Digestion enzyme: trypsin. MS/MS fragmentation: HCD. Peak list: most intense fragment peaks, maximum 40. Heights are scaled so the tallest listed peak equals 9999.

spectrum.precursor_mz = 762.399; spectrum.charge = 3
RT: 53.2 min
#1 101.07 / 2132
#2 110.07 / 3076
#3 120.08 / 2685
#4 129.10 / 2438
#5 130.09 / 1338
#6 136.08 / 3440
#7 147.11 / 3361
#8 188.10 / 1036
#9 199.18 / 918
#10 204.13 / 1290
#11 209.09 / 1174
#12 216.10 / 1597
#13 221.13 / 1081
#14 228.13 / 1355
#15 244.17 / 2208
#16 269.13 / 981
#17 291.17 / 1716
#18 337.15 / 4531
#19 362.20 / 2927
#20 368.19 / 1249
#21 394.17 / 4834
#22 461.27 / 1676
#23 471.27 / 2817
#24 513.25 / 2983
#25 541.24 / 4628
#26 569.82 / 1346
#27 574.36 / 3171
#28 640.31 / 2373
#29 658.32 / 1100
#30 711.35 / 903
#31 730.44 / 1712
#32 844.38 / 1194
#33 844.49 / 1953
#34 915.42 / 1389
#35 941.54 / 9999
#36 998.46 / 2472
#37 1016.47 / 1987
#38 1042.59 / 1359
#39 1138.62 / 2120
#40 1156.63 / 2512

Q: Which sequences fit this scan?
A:
1. EPQGFVADATINTPNGVLVASGK 99%

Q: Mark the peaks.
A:
mz,ion
101.07,imm Q
120.08,imm F
129.10,y(1)-H2O
130.09,y(1)-NH3
147.11,y(1)
188.10,int NT-CO
204.13,y(2)
209.09,b(2)-H2O
216.10,int NT
228.13,int IN
269.13,int PNG
291.17,y(3)
337.15,b(3)-H2O
362.20,y(4)
368.19,int PNGV
394.17,b(4)-H2O
461.27,y(5)
471.27,y(10)++
541.24,b(5)-H2O
569.82,y(12)-H2O++
574.36,y(6)
640.31,b(6)-H2O
658.32,b(6)
711.35,b(7)-H2O
730.44,y(8)
844.38,b(8)
844.49,y(9)
915.42,b(9)
941.54,y(10)
998.46,b(10)-H2O
1016.47,b(10)
1042.59,y(11)
1138.62,y(12)-H2O
1156.63,y(12)

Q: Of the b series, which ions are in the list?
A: b6, b8, b9 and b10.

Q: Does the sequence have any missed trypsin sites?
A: Zero missed sites.

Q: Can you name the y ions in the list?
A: y1, y2, y3, y4, y5, y6, y8, y9, y10, y11 and y12.

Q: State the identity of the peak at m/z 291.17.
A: mz=291.17; ion=y(3); description=the last 3 residues (SGK), charge 1+